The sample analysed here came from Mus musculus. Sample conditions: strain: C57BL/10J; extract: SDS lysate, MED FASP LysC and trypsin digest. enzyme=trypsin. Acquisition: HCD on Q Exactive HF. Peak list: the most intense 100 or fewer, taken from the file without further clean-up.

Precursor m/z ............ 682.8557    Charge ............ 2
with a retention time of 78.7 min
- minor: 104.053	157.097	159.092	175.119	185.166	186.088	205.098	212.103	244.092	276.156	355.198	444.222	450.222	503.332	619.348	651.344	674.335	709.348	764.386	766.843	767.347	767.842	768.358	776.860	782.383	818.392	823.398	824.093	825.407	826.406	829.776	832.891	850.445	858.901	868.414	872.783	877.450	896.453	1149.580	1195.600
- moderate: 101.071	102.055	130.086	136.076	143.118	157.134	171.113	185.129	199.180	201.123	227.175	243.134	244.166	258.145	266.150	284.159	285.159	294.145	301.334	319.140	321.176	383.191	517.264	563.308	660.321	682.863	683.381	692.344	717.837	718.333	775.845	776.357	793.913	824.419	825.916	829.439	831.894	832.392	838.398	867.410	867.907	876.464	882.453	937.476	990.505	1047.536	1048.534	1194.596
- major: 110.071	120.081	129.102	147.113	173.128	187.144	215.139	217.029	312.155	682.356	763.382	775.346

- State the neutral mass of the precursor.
  Computed: 1363.697 Da. Method: (m/z − 1.00728) × 2.

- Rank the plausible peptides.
  * VAFGNLAELESSK (99%)

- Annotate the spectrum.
  102.055 Imm-E, 120.081 Imm-F, 129.102 y1-H2O, 130.086 y1-NH3, 143.118 a2, 147.113 y1, 171.113 b2, 319.140 FGN internal, 321.176 y3, 450.222 y4, 563.308 y5, 674.335 prec-NH3++, 692.344 y6, 763.382 y7, 764.386 y7 isotope, 876.464 y8, 990.505 y9, 1047.536 y10, 1048.534 y10 isotope, 1194.596 y11, 1195.600 y11 isotope

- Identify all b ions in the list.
  b2.